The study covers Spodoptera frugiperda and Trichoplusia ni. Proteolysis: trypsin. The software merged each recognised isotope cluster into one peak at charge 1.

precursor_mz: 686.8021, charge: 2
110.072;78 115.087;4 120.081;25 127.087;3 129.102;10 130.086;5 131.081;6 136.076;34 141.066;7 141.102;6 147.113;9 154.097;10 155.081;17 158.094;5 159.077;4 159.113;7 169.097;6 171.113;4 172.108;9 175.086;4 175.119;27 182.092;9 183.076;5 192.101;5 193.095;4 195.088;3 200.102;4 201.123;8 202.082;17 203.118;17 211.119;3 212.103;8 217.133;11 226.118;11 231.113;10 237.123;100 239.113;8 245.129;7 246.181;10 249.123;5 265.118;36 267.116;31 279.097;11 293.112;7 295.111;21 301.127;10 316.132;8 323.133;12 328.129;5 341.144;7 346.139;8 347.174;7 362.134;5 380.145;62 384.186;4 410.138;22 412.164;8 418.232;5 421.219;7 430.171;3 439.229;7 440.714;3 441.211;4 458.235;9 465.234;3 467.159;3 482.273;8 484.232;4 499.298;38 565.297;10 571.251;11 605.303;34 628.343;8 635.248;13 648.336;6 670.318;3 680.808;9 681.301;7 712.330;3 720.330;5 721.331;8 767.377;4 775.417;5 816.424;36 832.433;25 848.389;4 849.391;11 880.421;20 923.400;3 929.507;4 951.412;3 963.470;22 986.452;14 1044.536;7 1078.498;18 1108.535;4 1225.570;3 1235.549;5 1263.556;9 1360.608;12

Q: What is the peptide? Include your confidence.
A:
1. M(+15.99)FDMGFEPQVR [0.99]

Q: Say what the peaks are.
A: 120.081: immonium F | 158.094: y1-NH3 | 175.119: y1 | 231.113: b2-CH4SO | 267.116: a2 | 295.111: b2 | 346.139: b3-CH4SO | 410.138: b3 | 482.273: y4-NH3 | 499.298: y4 | 628.343: y5 | 832.433: y7 | 963.470: y8 | 1078.498: y9 | 1225.570: y10

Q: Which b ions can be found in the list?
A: b2 and b3.

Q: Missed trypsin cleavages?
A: None.

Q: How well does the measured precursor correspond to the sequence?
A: Theoretical m/z 686.8048; mass error -4.0 ppm.